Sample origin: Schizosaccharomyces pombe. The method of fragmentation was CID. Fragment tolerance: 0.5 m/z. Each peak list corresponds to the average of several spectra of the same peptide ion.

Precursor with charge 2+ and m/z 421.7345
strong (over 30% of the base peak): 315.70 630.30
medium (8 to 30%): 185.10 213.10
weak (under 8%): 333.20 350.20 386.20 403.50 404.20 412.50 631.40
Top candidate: VLPEAADK (prob. 90%)
Mods: none; Monoisotopic mass: 841.4545 Da; Share of listed intensity explained: 95%; Taxon: Schizosaccharomyces pombe; Order not fixed by the main ion series: V1-L2, P3-E4, A6-K8
Peak assignments: 185.10 (a2+), 213.10 (b2+), 315.70 (y6++), 333.20 (y3+), 386.20 (y4-H2O+), 404.20 (y4+), 630.30 (y6+), 631.40 (y6+ isotope)